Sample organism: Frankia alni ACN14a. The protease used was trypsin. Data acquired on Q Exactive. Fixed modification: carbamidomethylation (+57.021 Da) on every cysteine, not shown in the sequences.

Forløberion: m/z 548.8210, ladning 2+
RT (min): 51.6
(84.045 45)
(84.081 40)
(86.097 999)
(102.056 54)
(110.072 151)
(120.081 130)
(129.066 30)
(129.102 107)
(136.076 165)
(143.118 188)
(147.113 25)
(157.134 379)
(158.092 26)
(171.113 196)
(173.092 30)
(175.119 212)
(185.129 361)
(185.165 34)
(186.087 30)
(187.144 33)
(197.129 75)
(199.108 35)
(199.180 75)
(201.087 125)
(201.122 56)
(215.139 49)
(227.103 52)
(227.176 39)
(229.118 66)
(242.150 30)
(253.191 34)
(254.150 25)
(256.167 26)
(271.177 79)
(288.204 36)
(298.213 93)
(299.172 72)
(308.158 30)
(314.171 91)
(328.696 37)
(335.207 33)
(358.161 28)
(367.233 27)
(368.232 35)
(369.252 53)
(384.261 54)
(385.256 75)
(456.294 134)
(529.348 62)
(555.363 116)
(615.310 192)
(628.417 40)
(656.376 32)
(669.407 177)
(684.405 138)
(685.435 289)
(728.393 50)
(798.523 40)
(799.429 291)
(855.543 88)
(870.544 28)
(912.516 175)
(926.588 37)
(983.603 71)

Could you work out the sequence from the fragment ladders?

Precursor record: m/z 548.8210 | charge 2+ | neutral mass 1095.627 Da.

With water plus a proton (19.018) as the starting point, the y ladder from the C-terminus reads:
y1 175.119: +156.101 = R
y2 288.204: +113.085 = L/I
y3 385.256: +97.052 = P
y4 456.294: +71.038 = A
y5 555.363: +99.069 = V
y6 684.405: +129.042 = E
y7 799.429: +115.024 = D
y8 912.516: +113.087 = L/I
From the last y ion to the whole peptide (MH+): 184.12 = a gap, perhaps A + L/I

Take a proton (1.007) as the start and read the b series from the N-terminus:
b2 185.129: +184.122 = a gap, perhaps A + L/I
b3 298.213: +113.084 = L/I

These steps get as far as {184.122}LDEVAPLR, leaving the gaps open. Any L could be I.

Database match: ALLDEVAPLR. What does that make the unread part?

AL weighs 184.121, for the gap of 184.122.
Whole peptide: calculated 1095.629 Da, measured 1095.627.

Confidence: 0.99
Assigned peaks: immonium E-H2O (84.045); immonium L/I (86.097); immonium E (102.056); internal-VA-CO (143.118); a2 (157.134); y1-NH3 (158.092); internal-VA (171.113); y1 (175.119); b2 (185.129); internal-LL-CO (199.180); internal-LD-CO (201.122); internal-LL (227.176); internal-LD (229.118); y2-NH3 (271.177); y2 (288.204); b3 (298.213); internal-LDE (358.161); y3-NH3 (368.232); y3 (385.256); y4 (456.294); y5 (555.363); y6 (684.405); y7 (799.429); y8 (912.516)